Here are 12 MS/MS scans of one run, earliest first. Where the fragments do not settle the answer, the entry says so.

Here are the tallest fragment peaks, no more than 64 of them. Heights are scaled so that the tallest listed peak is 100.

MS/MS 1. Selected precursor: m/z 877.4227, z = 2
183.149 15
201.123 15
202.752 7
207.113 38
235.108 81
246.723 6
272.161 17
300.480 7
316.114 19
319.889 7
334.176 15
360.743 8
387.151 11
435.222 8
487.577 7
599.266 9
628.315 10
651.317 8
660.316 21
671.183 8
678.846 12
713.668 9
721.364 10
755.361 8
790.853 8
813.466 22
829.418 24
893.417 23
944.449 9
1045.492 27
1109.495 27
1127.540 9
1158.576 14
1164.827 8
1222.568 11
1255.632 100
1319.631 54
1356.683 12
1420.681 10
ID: YAVTPLTDGDRPM[Oxidation]SSK
P(correct): 90%
Modifications: oxidation on M13
Backbone bonds with an ion: 7 of 15
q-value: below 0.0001
Taxon: Chlorobaculum tepidum
Peak labels: [(201.123, "internal VT"), (207.113, "a(2)"), (235.108, "b(2)"), (272.161, "internal AVT"), (334.176, "b(3)"), (435.222, "b(4)"), (599.266, "internal PLTDGD"), (628.315, "y(12)-CH4SO++"), (651.317, "y(12)-H2O++"), (660.316, "y(12)++"), (721.364, "y(6)"), (829.418, "y(8)-CH4SO"), (893.417, "y(8)"), (944.449, "y(9)-CH4SO"), (1045.492, "y(10)-CH4SO"), (1109.495, "y(10)"), (1158.576, "y(11)-CH4SO"), (1222.568, "y(11)"), (1255.632, "y(12)-CH4SO"), (1319.631, "y(12)"), (1356.683, "y(13)-CH4SO"), (1420.681, "y(13)")]

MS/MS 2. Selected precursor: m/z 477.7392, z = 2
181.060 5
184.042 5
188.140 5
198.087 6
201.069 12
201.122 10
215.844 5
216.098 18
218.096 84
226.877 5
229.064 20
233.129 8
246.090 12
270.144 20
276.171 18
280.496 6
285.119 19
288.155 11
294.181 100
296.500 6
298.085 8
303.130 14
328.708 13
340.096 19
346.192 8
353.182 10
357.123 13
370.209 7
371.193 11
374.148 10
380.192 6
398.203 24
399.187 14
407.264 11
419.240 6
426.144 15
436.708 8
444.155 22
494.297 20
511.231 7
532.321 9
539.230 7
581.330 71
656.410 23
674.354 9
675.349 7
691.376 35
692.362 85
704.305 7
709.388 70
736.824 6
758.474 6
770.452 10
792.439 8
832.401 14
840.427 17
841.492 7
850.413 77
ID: NMQSSIFK
P(correct): 99%
Modifications: none
Backbone bonds with an ion: 6 of 7
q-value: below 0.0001
Taxon: Chlorobaculum tepidum
Peak labels: [(198.087, "internal QS-H2O"), (201.122, "internal SI"), (216.098, "internal QS"), (218.096, "a(2)"), (229.064, "b(2)-NH3"), (246.090, "b(2)"), (270.144, "internal SSI-H2O"), (276.171, "y(2)-H2O"), (285.119, "internal QSS-H2O"), (288.155, "internal SSI"), (294.181, "y(2)"), (303.130, "internal QSS"), (346.192, "y(6)-H2O++"), (357.123, "b(3)-NH3"), (374.148, "b(3)"), (407.264, "y(3)"), (444.155, "b(4)-NH3"), (494.297, "y(4)"), (581.330, "y(5)"), (691.376, "y(6)-H2O"), (692.362, "y(6)-NH3"), (709.388, "y(6)"), (840.427, "y(7)")]

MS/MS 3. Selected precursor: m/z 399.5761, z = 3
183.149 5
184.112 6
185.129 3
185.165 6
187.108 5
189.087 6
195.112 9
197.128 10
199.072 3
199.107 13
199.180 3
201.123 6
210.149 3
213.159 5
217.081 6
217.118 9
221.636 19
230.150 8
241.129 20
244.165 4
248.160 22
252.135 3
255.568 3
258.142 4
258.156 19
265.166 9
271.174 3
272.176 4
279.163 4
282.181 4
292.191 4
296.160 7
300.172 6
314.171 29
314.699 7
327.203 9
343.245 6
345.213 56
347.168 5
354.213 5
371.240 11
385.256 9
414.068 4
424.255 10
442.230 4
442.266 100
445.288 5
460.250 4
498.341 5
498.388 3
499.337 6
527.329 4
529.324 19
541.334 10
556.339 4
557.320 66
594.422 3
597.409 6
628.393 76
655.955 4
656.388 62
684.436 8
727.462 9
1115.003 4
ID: TRLWVVPPTK
P(correct): 99%
Modifications: none
Backbone bonds with an ion: 7 of 9
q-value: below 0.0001
Taxon: Chlorobaculum tepidum
Peak labels: [(195.112, "internal PP"), (197.128, "internal VP"), (199.107, "internal PT"), (221.636, "y(4)++"), (230.150, "y(2)-H2O"), (241.129, "b(2)-NH3"), (248.160, "y(2)"), (258.156, "b(2)"), (272.176, "internal LW-CO"), (279.163, "b(4)++"), (296.160, "internal PPT"), (300.172, "internal LW"), (327.203, "y(3)-H2O"), (343.245, "a(3)"), (345.213, "y(3)"), (354.213, "b(3)-NH3"), (371.240, "b(3)"), (424.255, "y(4)-H2O"), (442.266, "y(4)"), (529.324, "a(4)"), (541.334, "y(5)"), (557.320, "b(4)"), (628.393, "a(5)"), (656.388, "b(5)")]

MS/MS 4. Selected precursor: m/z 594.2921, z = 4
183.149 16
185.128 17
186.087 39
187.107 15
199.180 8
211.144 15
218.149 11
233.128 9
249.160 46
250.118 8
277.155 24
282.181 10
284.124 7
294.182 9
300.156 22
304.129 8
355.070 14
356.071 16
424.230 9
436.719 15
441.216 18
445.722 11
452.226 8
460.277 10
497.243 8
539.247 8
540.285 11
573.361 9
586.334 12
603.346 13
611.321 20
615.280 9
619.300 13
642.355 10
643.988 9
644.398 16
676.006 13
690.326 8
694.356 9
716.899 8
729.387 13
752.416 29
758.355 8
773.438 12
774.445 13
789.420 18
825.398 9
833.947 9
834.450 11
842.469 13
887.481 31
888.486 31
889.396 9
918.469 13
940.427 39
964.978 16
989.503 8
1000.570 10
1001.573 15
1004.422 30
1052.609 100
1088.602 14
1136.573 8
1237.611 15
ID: ANYPPTQDHLTFAEWAEQKK
P(correct): 90%
Modifications: none
Backbone bonds with an ion: 9 of 19
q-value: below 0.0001
Taxon: Chlorobaculum tepidum
Peak labels: [(186.087, "b(2)"), (603.346, "y(5)"), (676.006, "y(17)+++"), (789.420, "y(6)"), (918.469, "y(7)"), (964.978, "y(16)++"), (989.503, "y(8)"), (1136.573, "y(9)"), (1237.611, "y(10)")]
Likely co-fragmented peptide: VSINEAIEIAK (2+), giving b(2) 187.107, y(2) 218.149, y(4) 460.277, y(5) 573.361, y(6) 644.398, y(7) 773.438, y(8) 887.481, y(9) 1000.570

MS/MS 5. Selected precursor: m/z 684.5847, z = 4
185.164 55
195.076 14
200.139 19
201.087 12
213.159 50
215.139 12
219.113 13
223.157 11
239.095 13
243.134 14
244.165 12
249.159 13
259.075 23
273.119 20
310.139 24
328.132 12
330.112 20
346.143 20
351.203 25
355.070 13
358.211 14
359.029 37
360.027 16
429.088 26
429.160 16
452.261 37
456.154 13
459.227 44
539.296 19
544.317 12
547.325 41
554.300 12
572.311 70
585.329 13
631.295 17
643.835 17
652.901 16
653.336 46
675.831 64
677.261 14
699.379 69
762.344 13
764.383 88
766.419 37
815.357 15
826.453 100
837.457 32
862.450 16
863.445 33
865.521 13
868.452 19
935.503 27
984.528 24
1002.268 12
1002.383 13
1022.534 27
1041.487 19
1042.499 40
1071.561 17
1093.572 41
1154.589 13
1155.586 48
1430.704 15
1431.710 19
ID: ASNLKPM[Oxidation]TTM[Oxidation]TPPDFSFALNSPHAK
P(correct): 90%
Modifications: oxidation on M7 and oxidation on M10
Backbone bonds with an ion: 10 of 24
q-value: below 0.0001
Taxon: Chlorobaculum tepidum
Peak labels: [(200.139, "y(2)-H2O"), (273.119, "b(3)"), (452.261, "y(4)"), (539.296, "y(5)"), (653.336, "y(6)"), (764.383, "y(14)++"), (766.419, "y(7)"), (837.457, "y(8)"), (984.528, "y(9)"), (1071.561, "y(10)"), (1430.704, "y(13)"), (1431.710, "y(13) M+1")]
Likely co-fragmented peptide: QM[Oxidation]ASGLSMPVGFK (2+), giving y(3) 351.203, y(5) 547.325, y(9) 935.503, y(10) 1022.534, y(11) 1093.572

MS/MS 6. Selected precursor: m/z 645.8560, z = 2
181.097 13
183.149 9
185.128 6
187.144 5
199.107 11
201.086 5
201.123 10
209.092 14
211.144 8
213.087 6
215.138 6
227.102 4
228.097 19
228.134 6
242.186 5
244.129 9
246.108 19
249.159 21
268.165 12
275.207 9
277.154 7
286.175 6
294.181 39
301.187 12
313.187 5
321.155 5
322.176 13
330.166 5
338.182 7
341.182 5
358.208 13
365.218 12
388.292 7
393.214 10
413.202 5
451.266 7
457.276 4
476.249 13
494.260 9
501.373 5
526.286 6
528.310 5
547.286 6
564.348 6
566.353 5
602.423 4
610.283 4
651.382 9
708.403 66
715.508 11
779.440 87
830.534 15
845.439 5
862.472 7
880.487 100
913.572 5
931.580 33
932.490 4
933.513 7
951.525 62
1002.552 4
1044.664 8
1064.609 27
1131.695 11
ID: EPLATAGSLLYR
P(correct): 99%
Modifications: none
Backbone bonds with an ion: 9 of 11
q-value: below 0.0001
Taxon: Chlorobaculum tepidum
Peak labels: [(183.149, "internal PL-CO"), (185.128, "internal LA"), (199.107, "a(2)"), (201.123, "internal SL"), (209.092, "b(2)-H2O"), (211.144, "internal PL"), (227.102, "b(2)"), (244.129, "internal ATA"), (249.159, "internal LY-CO"), (268.165, "internal LAT-H2O"), (277.154, "internal LY"), (286.175, "internal LAT"), (321.155, "y(2)-NH3"), (322.176, "b(3)-H2O"), (338.182, "y(2)"), (393.214, "b(4)-H2O"), (451.266, "y(3)"), (494.260, "b(5)-H2O"), (564.348, "y(4)"), (651.382, "y(5)"), (708.403, "y(6)"), (779.440, "y(7)"), (862.472, "y(8)-H2O"), (880.487, "y(8)"), (933.513, "y(9)-H2O"), (951.525, "y(9)"), (1064.609, "y(10)")]

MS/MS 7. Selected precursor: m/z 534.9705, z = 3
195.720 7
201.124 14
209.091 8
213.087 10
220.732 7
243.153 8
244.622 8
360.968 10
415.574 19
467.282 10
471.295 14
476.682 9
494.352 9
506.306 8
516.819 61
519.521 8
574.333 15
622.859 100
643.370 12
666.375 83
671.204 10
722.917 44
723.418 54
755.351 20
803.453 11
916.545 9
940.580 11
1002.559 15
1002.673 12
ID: SALSPDVLTIGFARR
P(correct): 90%
Modifications: none
Backbone bonds with an ion: 6 of 14
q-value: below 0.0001
Taxon: Chlorobaculum tepidum
Peak labels: [(201.124, "internal LS"), (213.087, "internal PD"), (467.282, "y(8)++"), (516.819, "y(9)++"), (574.333, "y(10)++"), (622.859, "y(11)++"), (666.375, "y(12)++"), (722.917, "y(13)++"), (723.418, "y(13)++ M+1"), (803.453, "y(7)-NH3")]

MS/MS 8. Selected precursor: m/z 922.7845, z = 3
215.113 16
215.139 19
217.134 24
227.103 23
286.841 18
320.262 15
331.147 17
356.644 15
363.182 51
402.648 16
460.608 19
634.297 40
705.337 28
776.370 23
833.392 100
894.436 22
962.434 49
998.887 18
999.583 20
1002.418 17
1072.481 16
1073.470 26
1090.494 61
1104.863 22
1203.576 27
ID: KIPELDALTM[Oxidation]SYNAIQEGAAGVDMGR
P(correct): 90%
Modifications: oxidation on M10
Backbone bonds with an ion: 8 of 25
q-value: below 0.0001
Taxon: Chlorobaculum tepidum
Peak labels: [(215.113, "y(2)-NH3"), (215.139, "internal LT"), (227.103, "internal PE"), (363.182, "y(3)"), (634.297, "y(6)"), (705.337, "y(7)"), (776.370, "y(8)"), (833.392, "y(9)"), (962.434, "y(10)"), (1072.481, "y(11)-H2O"), (1073.470, "y(11)-NH3"), (1090.494, "y(11)"), (1203.576, "y(12)")]

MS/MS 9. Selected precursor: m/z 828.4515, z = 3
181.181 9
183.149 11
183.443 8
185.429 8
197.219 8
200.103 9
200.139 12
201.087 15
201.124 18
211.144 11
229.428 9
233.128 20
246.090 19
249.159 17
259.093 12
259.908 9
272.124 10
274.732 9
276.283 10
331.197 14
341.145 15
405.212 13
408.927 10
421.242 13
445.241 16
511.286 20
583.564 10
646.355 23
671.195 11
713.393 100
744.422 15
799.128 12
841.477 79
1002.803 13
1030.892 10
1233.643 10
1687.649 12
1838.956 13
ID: ISAFVQLQLEEAEALPVTVNPSK
P(correct): 90%
Modifications: none
Backbone bonds with an ion: 6 of 22
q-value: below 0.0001
Taxon: Chlorobaculum tepidum
Peak labels: [(201.124, "b(2)"), (272.124, "internal AEA"), (331.197, "y(3)"), (405.212, "internal SAFV"), (421.242, "y(8)++"), (445.241, "y(4)"), (511.286, "internal PVTVN"), (646.355, "b(6)"), (744.422, "y(7)"), (841.477, "y(8)")]

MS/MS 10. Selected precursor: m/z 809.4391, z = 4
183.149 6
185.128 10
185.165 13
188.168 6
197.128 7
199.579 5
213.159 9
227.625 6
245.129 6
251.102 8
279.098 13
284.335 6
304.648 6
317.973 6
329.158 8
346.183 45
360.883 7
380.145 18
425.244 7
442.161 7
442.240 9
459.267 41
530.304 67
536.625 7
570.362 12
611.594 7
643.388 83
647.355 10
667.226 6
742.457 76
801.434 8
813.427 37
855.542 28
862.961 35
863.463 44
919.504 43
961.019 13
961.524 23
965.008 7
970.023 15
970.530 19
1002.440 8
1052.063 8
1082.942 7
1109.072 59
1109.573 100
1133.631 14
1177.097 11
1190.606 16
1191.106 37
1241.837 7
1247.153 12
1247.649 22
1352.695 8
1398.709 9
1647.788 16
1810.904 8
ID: KVTIQPTERPGTTTDVLTYDYLVIALGNR
P(correct): 90%
Modifications: none
Backbone bonds with an ion: 13 of 28
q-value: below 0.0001
Taxon: Chlorobaculum tepidum
Peak labels: [(185.128, "internal IA"), (185.165, "internal VL-CO"), (213.159, "internal VL"), (251.102, "internal YD-CO"), (279.098, "internal YD"), (329.158, "y(3)-NH3"), (346.183, "y(3)"), (380.145, "internal TYD"), (442.161, "internal YDY"), (442.240, "y(4)-NH3"), (459.267, "y(4)"), (530.304, "y(5)"), (570.362, "b(5)"), (643.388, "y(6)"), (742.457, "y(7)"), (813.427, "b(15)++"), (855.542, "y(8)"), (862.961, "b(16)++"), (863.463, "b(16)++ M+1"), (919.504, "b(17)++"), (961.019, "b(18)-H2O++"), (961.524, "b(18)-NH3++"), (970.023, "b(18)++"), (970.530, "b(18)++ M+1"), (1109.072, "b(20)++"), (1109.573, "b(20)++ M+1"), (1133.631, "y(10)"), (1190.606, "b(21)++"), (1191.106, "b(21)++ M+1"), (1247.153, "b(22)++"), (1247.649, "b(22)++ M+1")]

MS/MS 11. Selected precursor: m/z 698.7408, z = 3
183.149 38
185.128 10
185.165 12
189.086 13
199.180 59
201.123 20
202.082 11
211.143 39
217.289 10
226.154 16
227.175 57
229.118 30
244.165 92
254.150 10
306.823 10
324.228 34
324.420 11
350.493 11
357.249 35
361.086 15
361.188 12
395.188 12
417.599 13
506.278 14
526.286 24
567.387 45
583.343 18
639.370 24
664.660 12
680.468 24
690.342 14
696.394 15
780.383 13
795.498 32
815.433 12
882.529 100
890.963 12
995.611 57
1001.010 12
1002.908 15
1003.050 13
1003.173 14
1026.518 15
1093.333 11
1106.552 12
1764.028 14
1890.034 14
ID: LLVEASTLNSAISDLPILPK
P(correct): 90%
Modifications: none
Backbone bonds with an ion: 8 of 19
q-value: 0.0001
Taxon: Chlorobaculum tepidum
Peak labels: [(183.149, "internal LP-CO"), (185.128, "internal AI"), (189.086, "internal ST"), (199.180, "a(2)"), (201.123, "internal IS"), (202.082, "internal NS"), (211.143, "internal LP"), (226.154, "y(2)-H2O"), (227.175, "b(2)"), (229.118, "internal VE"), (244.165, "y(2)"), (324.228, "internal LPI"), (357.249, "y(3)"), (567.387, "y(5)"), (680.468, "y(6)"), (696.394, "b(7)-H2O"), (795.498, "y(7)"), (882.529, "y(8)"), (995.611, "y(9)")]

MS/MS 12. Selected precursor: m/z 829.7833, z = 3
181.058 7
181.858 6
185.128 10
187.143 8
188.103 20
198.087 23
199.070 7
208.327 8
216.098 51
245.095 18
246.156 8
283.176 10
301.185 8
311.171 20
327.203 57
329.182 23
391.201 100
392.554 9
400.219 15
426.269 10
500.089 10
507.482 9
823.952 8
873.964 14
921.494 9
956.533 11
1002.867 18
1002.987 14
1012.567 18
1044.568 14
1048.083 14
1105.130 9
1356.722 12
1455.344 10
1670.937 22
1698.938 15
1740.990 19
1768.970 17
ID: NTLALDLTEDVRETLLLSVPM[Oxidation]K
P(correct): 60%
Peak labels: [(185.128, "internal LA"), (188.103, "a(2)"), (198.087, "b(2)-H2O"), (199.070, "b(2)-NH3"), (216.098, "b(2)"), (245.095, "internal PM[Oxidation]"), (301.185, "a(3)"), (311.171, "b(3)-H2O"), (327.203, "y(3)-CH4SO"), (329.182, "b(3)"), (391.201, "y(3)"), (400.219, "b(4)"), (426.269, "y(4)-CH4SO"), (873.964, "y(15)++"), (1012.567, "y(18)-CH4SO++"), (1044.568, "y(18)++")]

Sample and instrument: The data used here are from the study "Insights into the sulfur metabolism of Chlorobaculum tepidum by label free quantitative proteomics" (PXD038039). Species: Chlorobaculum tepidum TLS. Sample details: material: whole cell lysate; time: 40 hours post incubation. The proteins were cleaved with trypsin. Spectra were acquired by HCD fragmentation.